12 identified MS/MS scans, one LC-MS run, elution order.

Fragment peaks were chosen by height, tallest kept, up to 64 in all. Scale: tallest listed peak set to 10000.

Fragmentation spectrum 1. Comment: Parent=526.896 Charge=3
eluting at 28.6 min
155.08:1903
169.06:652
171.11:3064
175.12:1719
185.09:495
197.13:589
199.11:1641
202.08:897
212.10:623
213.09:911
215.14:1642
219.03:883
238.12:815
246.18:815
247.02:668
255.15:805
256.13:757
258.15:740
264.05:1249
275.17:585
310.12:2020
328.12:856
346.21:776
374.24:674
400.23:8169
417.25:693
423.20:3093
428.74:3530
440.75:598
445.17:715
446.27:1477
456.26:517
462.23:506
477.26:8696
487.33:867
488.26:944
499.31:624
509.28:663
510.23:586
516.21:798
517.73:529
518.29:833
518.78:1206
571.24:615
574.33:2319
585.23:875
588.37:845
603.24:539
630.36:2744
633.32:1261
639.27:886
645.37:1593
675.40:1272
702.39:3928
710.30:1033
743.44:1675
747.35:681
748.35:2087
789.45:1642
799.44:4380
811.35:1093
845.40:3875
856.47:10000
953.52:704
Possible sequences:
1. NSDQASMPDDTAAQK	99%
Marked peaks: 275.17 (y2 +QK), 346.21 (y3 +A), 417.25 (y4 +A), 518.29 (y5 +T), 633.32 (y6 +D), 748.35 (y7 +D), 845.40 (y8 +P), 423.20 (y8^2+), 202.08 (b2 +NS), 445.17 (b4 +DQ), 516.21 (b5 +A), 603.24 (b6 +S), 258.15 (y2-NH3), 585.23 (b6-H2O), 328.12 (PDD internal), 571.24 (PDDTAA internal)
Looks chimeric with: TPGPGAQSALR (2+, m/z 527.79): 175.12 (y1), 199.11 (b2), 256.13 (b3), 446.27 (y4), 574.33 (y5), 645.37 (y6), 702.39 (y7), 799.44 (y8), 856.47 (y9), 953.52 (y10)

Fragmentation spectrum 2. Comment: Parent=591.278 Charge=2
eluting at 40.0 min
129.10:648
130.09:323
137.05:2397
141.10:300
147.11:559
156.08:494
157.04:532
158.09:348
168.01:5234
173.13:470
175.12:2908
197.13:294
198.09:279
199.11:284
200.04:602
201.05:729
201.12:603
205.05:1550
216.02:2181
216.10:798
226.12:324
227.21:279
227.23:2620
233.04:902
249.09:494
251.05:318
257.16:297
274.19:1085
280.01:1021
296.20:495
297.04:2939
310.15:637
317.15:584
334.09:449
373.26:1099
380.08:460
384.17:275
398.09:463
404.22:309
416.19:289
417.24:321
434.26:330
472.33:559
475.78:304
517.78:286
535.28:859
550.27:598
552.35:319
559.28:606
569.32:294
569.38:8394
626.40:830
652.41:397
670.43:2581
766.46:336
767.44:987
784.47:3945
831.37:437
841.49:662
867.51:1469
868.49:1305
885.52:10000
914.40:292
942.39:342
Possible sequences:
1. C[+45.9877]M[+15.9949]TNTPVVVR	90%
Marked peaks: 175.12 (y1 +R), 274.19 (y2 +V), 373.26 (y3 +V), 472.33 (y4 +V), 569.38 (y5 +P), 670.43 (y6 +T), 784.47 (y7 +N), 885.52 (y8 +T), 297.04 (b2 +C[+45.9877]M[+15.9949]), 398.09 (b3 +T), 158.09 (y1-NH3), 257.16 (y2-NH3), 552.35 (y5-NH3), 652.41 (y6-H2O), 766.46 (y7-H2O), 767.44 (y7-NH3), 867.51 (y8-H2O), 868.49 (y8-NH3), 434.26 (y8-H2O^2+), 233.04 (b2-CH4SO), 334.09 (b3-CH4SO), 380.08 (b3-H2O), 559.28 (precursor-CH4SO^2+), 197.13 (PV internal), 198.09 (TN-H2O internal), 199.11 (TP internal), 216.10 (TN internal), 249.09 (M[+15.9949]T internal), 296.20 (PVV internal), 317.15 (TNT internal)

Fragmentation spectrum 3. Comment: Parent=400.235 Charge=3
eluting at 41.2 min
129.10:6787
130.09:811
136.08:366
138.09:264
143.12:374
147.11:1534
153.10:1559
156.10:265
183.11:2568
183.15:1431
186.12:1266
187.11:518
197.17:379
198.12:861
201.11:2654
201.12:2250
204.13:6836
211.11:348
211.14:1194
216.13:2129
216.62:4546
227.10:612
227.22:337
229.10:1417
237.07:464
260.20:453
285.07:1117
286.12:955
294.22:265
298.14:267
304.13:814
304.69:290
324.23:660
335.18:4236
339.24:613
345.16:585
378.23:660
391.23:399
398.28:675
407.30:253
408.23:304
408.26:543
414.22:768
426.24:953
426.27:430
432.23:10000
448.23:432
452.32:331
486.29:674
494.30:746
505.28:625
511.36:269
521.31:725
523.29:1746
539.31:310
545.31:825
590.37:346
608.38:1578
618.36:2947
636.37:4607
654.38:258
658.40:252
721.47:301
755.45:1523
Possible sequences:
1. EVSKPLLPMGK	99%
Marked peaks: 147.11 (y1 +K), 204.13 (y2 +G), 335.18 (y3 +M), 432.23 (y4 +P), 216.62 (y4^2+), 545.31 (y5 +L), 658.40 (y6 +L), 755.45 (y7 +P), 378.23 (y7^2+), 654.38 (b6), 129.10 (y1-H2O), 130.09 (y1-NH3), 186.12 (y2-H2O), 187.11 (y2-NH3), 414.22 (y4-H2O), 211.11 (b2-H2O), 298.14 (b3-H2O), 426.24 (b4-H2O), 523.29 (b5-H2O), 636.37 (b6-H2O), 201.12 (a2), 183.15 (PL-CO internal), 198.12 (SK-H2O internal), 201.11 (PM-CO internal), 211.14 (PL internal), 216.13 (SK internal), 229.10 (PM internal), 286.12 (PMG internal), 324.23 (PLL internal), 339.24 (KPL internal), 426.27 (SKPL internal), 452.32 (KPLL internal)

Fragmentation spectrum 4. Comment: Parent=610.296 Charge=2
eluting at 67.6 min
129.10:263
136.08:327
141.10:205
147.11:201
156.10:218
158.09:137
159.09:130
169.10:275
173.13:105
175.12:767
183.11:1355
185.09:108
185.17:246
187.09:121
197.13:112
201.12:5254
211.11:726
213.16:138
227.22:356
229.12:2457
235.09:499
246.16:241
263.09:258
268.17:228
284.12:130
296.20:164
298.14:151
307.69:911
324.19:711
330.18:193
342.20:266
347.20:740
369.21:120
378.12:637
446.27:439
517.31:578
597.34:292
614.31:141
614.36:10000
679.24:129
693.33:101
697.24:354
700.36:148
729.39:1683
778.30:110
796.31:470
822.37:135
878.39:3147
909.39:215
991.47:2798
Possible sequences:
1. EVLC[+45.9877]DPAVTAR	90%
Marked peaks: 175.12 (y1 +R), 246.16 (y2 +A), 347.20 (y3 +T), 446.27 (y4 +V), 517.31 (y5 +A), 614.36 (y6 +P), 307.69 (y6^2+), 729.39 (y7 +D), 878.39 (y8 +C[+45.9877]), 991.47 (y9 +L), 229.12 (b2 +EV), 342.20 (b3 +L), 158.09 (y1-NH3), 330.18 (y3-NH3), 597.34 (y6-NH3), 211.11 (b2-H2O), 324.19 (b3-H2O), 201.12 (a2), 141.10 (PA-CO internal), 169.10 (PA internal), 185.17 (VL-CO internal), 213.16 (VL internal), 235.09 (LC[+45.9877]-CO internal), 263.09 (LC[+45.9877] internal), 268.17 (PAV internal), 284.12 (DPA internal), 369.21 (PAVT internal), 378.12 (LC[+45.9877]D internal)

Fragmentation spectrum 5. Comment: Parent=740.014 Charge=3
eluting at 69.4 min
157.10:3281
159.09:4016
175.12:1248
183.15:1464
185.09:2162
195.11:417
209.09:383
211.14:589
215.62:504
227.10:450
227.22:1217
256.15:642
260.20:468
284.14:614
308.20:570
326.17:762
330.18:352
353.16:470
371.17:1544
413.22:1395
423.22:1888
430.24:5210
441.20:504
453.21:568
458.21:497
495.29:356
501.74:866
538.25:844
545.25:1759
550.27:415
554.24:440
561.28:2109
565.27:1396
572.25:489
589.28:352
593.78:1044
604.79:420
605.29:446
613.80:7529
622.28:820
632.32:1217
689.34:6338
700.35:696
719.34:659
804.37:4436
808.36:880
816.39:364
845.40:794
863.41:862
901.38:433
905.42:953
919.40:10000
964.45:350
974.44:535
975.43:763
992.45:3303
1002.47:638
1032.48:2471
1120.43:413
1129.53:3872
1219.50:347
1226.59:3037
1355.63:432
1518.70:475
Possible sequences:
1. SPWSNKYEPPIDDGAMPSAR	99%
Marked peaks: 175.12 (y1 +R), 430.24 (y4 +PSA), 215.62 (y4^2+), 561.28 (y5 +M), 632.32 (y6 +A), 689.34 (y7 +G), 804.37 (y8 +D), 919.40 (y9 +D), 1032.48 (y10 +I), 1129.53 (y11 +P), 565.27 (y11^2+), 1226.59 (y12 +P), 613.80 (y12^2+), 1355.63 (y13 +E), 1518.70 (y14 +Y), 185.09 (b2 +SP), 371.17 (b3 +W), 458.21 (b4 +S), 572.25 (b5 +N), 700.35 (b6 +K), 863.41 (b7 +Y), 992.45 (b8 +E), 545.25 (b9^2+ +P), 593.78 (b10^2+ +P), 413.22 (y4-NH3), 901.38 (y9-H2O), 604.79 (y12-H2O^2+), 353.16 (b3-H2O), 554.24 (b5-H2O), 845.40 (b7-H2O), 974.44 (b8-H2O), 975.43 (b8-NH3), 157.10 (a2), 964.45 (a8), 183.15 (PI-CO internal), 195.11 (PP internal), 209.09 (EP-H2O internal), 211.14 (PI internal), 227.10 (EP internal), 256.15 (PW-CO internal), 284.14 (PW internal), 308.20 (PPI internal), 326.17 (PID internal), 330.18 (SNK internal), 423.22 (PPID internal), 441.20 (PIDD internal), 538.25 (PPIDD internal), 159.09 (imm. W), 605.29 (y12-H2O^2+ iso1)

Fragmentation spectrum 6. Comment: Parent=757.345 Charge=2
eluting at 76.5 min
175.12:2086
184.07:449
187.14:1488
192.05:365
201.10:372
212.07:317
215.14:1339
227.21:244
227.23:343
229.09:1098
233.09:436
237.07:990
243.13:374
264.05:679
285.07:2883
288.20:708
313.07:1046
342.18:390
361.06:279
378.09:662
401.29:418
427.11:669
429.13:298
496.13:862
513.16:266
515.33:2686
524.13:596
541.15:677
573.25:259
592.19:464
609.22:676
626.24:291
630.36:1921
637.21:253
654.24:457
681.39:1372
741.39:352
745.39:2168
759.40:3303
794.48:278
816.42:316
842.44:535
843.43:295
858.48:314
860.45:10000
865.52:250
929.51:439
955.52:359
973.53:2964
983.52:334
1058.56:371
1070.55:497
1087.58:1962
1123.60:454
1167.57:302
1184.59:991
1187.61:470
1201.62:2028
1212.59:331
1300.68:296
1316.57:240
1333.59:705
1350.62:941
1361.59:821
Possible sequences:
1. YC[+45.9877]NNLTEDNLIR	90%
Marked peaks: 175.12 (y1 +R), 288.20 (y2 +I), 401.29 (y3 +L), 515.33 (y4 +N), 630.36 (y5 +D), 759.40 (y6 +E), 860.45 (y7 +T), 973.53 (y8 +L), 1087.58 (y9 +N), 1201.62 (y10 +N), 1350.62 (y11 +C[+45.9877]), 313.07 (b2 +YC[+45.9877]), 427.11 (b3 +N), 541.15 (b4 +N), 654.24 (b5 +L), 741.39 (y6-H2O), 842.44 (y7-H2O), 843.43 (y7-NH3), 955.52 (y8-H2O), 1070.55 (y9-NH3), 1184.59 (y10-NH3), 1333.59 (y11-NH3), 524.13 (b4-NH3), 637.21 (b5-NH3), 285.07 (a2), 513.16 (a4), 626.24 (a5), 187.14 (LT-CO internal), 201.10 (NN-CO internal), 215.14 (LT internal), 229.09 (NN internal), 264.05 (C[+45.9877]N internal), 342.18 (NNL internal), 378.09 (C[+45.9877]NN internal)

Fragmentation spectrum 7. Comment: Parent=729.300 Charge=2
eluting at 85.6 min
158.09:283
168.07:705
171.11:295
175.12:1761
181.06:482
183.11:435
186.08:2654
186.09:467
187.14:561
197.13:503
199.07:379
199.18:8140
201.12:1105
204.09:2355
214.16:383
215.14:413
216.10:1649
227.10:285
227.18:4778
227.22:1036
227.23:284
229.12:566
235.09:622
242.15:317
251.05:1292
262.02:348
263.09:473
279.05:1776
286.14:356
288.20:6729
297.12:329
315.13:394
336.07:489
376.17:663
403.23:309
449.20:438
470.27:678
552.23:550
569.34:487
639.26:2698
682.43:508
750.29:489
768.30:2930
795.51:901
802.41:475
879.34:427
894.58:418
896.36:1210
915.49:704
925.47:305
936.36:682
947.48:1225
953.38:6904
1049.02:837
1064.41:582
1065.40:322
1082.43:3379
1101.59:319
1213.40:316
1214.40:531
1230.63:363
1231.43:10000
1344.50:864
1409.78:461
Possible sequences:
1. LLC[+45.9877]EGQESC[+45.9877]DLR	90%
Marked peaks: 175.12 (y1 +R), 288.20 (y2 +L), 403.23 (y3 +D), 552.23 (y4 +C[+45.9877]), 639.26 (y5 +S), 768.30 (y6 +E), 896.36 (y7 +Q), 953.38 (y8 +G), 1082.43 (y9 +E), 1231.43 (y10 +C[+45.9877]), 1344.50 (y11 +L), 227.18 (b2 +LL), 376.17 (b3 +C[+45.9877]), 158.09 (y1-NH3), 750.29 (y6-H2O), 879.34 (y7-NH3), 936.36 (y8-NH3), 1064.41 (y9-H2O), 1065.40 (y9-NH3), 1213.40 (y10-H2O), 1214.40 (y10-NH3), 199.18 (a2), 186.09 (GQ internal), 235.09 (LC[+45.9877]-CO internal), 251.05 (C[+45.9877]E-CO internal), 263.09 (LC[+45.9877] internal), 279.05 (C[+45.9877]E internal), 297.12 (EGQ-H2O internal), 315.13 (EGQ internal), 336.07 (C[+45.9877]EG internal)
Looks chimeric with: EVESVLQQLEER (2+, m/z 729.87): 229.12 (b2), 802.41 (y6), 915.49 (y7), 1101.59 (y9), 1230.63 (y10)

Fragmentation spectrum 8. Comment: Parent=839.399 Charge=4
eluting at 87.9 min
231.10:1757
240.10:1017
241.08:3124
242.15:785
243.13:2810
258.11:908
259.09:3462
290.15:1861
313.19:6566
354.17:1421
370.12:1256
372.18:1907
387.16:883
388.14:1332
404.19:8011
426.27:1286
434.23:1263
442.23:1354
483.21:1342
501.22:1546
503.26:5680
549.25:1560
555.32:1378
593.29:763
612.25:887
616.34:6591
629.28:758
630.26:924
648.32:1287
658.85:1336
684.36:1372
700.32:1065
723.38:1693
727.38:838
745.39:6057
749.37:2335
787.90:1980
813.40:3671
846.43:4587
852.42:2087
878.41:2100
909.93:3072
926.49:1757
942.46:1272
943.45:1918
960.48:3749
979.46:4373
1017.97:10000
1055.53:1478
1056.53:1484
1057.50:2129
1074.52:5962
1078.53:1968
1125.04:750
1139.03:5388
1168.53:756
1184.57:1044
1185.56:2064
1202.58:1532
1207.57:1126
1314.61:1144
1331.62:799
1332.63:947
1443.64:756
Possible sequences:
1. RLVSLFREEGEEEEDTDLEVTETVDSAEK	99%
Marked peaks: 434.23 (y4), 549.25 (y5 +D), 648.32 (y6 +V), 749.37 (y7 +T), 878.41 (y8 +E), 979.46 (y9 +T), 1078.53 (y10 +V), 1207.57 (y11 +E), 658.85 (b11^2+), 723.38 (b12^2+ +E), 787.90 (b13^2+ +E), 852.42 (b14^2+ +E), 909.93 (b15^2+ +D), 1017.97 (b17^2+ +TD), 1074.52 (b18^2+ +L), 1139.03 (b19^2+ +E), 370.12 (EEE-H2O internal), 388.14 (EEE internal)
Looks chimeric with: IAQLEEELEEEQNNTELVNDR (3+, m/z 839.07): 290.15 (y2), 313.19 (b3), 404.19 (y3), 426.27 (b4), 503.26 (y4), 555.32 (b5), 616.34 (y5), 684.36 (b6), 745.39 (y6), 813.40 (b7), 846.43 (y7), 926.49 (b8), 960.48 (y8), 1055.53 (b9), 1184.57 (b10), 1202.58 (y10), 1331.62 (y11)

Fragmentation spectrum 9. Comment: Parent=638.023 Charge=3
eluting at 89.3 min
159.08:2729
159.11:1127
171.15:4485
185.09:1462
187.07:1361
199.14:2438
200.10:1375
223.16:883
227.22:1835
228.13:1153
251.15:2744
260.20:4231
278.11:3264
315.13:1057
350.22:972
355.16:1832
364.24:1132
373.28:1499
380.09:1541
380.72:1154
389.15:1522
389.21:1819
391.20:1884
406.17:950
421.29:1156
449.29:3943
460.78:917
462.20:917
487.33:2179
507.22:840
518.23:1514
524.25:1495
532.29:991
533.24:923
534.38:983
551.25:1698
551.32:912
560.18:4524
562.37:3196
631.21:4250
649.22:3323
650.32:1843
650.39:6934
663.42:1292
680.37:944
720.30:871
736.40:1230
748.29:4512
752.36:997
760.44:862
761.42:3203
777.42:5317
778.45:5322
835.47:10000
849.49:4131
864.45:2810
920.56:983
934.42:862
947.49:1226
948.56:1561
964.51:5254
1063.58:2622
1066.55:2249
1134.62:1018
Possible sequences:
1. VVIHLTDGLDAQYNILK	99%
Marked peaks: 260.20 (y2 +LK), 373.28 (y3 +I), 487.33 (y4 +N), 650.39 (y5 +Y), 849.49 (y7 +AQ), 964.51 (y8 +D), 199.14 (b2 +VV), 449.29 (b4 +IH), 562.37 (b5 +L), 663.42 (b6 +T), 778.45 (b7 +D), 835.47 (b8 +G), 948.56 (b9 +L), 1063.58 (b10 +D), 532.29 (b10^2+), 1134.62 (b11 +A), 761.42 (y6-NH3), 947.49 (y8-NH3), 760.44 (b7-H2O), 380.72 (b7-H2O^2+), 171.15 (a2), 421.29 (a4), 534.38 (a5), 920.56 (a9), 159.08 (DA-CO internal), 187.07 (DA internal), 200.10 (AQ internal), 223.16 (IH-CO internal), 228.13 (NI internal), 251.15 (IH internal), 278.11 (YN internal), 315.13 (DAQ internal), 350.22 (VIH internal), 364.24 (IHL internal), 391.20 (YNI internal), 406.17 (QYN internal)

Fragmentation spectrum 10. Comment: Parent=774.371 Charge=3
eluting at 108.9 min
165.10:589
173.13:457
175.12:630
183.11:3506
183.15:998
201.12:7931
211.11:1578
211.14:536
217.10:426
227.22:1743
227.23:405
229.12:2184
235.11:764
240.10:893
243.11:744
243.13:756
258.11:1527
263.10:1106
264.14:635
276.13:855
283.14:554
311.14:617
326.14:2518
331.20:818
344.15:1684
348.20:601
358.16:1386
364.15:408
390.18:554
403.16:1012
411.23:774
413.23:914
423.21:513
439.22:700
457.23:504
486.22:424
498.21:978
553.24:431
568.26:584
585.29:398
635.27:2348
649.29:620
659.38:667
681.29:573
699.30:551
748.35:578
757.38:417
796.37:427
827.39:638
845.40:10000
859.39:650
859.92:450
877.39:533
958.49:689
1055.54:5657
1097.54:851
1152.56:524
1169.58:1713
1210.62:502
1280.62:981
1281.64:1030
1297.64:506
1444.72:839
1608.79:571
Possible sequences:
1. EVDLEQYFQNPLPLHC[+45.9877]TTK	90%
Marked peaks: 498.21 (y4), 635.27 (y5 +H), 748.35 (y6 +L), 845.40 (y7 +P), 423.21 (y7^2+), 958.49 (y8 +L), 1055.54 (y9 +P), 1169.58 (y10 +N), 585.29 (y10^2+), 1297.64 (y11 +Q), 1444.72 (y12 +F), 229.12 (b2 +EV), 344.15 (b3 +D), 457.23 (b4 +L), 877.39 (b7 +EQY), 331.20 (y3-H2O), 827.39 (y7-H2O), 1152.56 (y10-NH3), 1280.62 (y11-NH3), 211.11 (b2-H2O), 326.14 (b3-H2O), 439.22 (b4-H2O), 568.26 (b5-H2O), 859.39 (b7-H2O), 201.12 (a2), 183.15 (PL-CO internal), 211.14 (PL internal), 240.10 (EQ-H2O internal), 243.11 (QN internal), 243.13 (LE internal), 258.11 (EQ internal), 276.13 (FQ internal), 283.14 (YF-CO internal), 311.14 (YF internal), 348.20 (PLH internal), 358.16 (DLE internal), 390.18 (FQN internal), 486.22 (DLEQ internal), 553.24 (YFQN internal), 699.30 (PLHC[+45.9877]TT internal)

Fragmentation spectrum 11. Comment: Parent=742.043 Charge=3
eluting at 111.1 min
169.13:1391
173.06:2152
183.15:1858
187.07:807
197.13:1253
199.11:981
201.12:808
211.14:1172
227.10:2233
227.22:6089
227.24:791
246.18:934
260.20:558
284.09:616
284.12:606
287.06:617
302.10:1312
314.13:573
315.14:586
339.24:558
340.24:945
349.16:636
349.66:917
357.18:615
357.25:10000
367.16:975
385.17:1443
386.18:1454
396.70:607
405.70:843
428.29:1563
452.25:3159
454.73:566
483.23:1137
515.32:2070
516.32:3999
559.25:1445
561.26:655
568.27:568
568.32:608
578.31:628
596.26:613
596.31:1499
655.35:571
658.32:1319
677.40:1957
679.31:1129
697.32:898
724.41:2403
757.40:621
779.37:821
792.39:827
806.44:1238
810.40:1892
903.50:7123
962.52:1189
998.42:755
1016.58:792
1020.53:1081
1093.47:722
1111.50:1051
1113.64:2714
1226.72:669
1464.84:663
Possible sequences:
1. DGEPVIC[+45.9877]HTLPLPEGFQVVK	90%
Marked peaks: 246.18 (y2 +VK), 677.40 (y6), 806.44 (y7 +E), 903.50 (y8 +P), 452.25 (y8^2+), 1016.58 (y9 +L), 1113.64 (y10 +P), 1226.72 (y11 +L), 1464.84 (y13 +HT), 173.06 (b2 +DG), 302.10 (b3 +E), 998.42 (b9), 1111.50 (b10 +L), 724.41 (y13-NH3^2+), 284.09 (b3-H2O), 1093.47 (b10-H2O), 284.12 (GEP internal), 559.25 (PEGFQ internal), 658.32 (PEGFQV internal), 697.32 (PVIC[+45.9877]HT internal)

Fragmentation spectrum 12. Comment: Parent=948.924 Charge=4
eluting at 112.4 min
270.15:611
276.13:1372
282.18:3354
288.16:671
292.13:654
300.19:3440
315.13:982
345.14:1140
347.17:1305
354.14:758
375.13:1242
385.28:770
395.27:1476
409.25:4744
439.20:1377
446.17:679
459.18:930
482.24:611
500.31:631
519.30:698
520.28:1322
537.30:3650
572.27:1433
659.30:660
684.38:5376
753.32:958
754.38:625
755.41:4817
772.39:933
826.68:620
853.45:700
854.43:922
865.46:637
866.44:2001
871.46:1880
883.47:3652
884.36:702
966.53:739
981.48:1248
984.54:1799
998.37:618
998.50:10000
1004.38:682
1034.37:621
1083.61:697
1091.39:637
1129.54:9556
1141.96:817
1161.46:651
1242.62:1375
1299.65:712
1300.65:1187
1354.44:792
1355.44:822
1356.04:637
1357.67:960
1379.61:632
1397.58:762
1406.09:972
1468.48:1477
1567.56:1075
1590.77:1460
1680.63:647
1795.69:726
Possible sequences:
1. LVSLSEQNLVDC[+45.9877]SRPEGNEGC[+45.9877]NGGLMDQAFQYVK	90%
Marked peaks: 409.25 (y3 +YVK), 537.30 (y4 +Q), 684.38 (y5 +F), 755.41 (y6 +A), 883.47 (y7 +Q), 998.50 (y8 +D), 1129.54 (y9 +M), 1242.62 (y10 +L), 1299.65 (y11 +G), 300.19 (b3 +LVS), 500.31 (b5 +LS), 871.46 (b8 +EQN), 984.54 (b9 +L), 1083.61 (b10 +V), 1590.77 (b14), 519.30 (y4-H2O), 520.28 (y4-NH3), 866.44 (y7-NH3), 981.48 (y8-NH3), 282.18 (b3-H2O), 395.27 (b4-H2O), 853.45 (b8-H2O), 854.43 (b8-NH3), 966.53 (b9-H2O), 270.15 (SLS-H2O internal), 276.13 (FQ internal), 288.16 (SLS internal), 292.13 (QY internal), 315.13 (DQA internal), 345.14 (SEQ internal), 347.17 (QAF internal), 375.13 (MDQ internal), 439.20 (FQY internal), 446.17 (MDQA internal), 459.18 (SEQN internal)

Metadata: Species of origin: Danio rerio. The sample was digested using trypsin. Frag. method: HCD.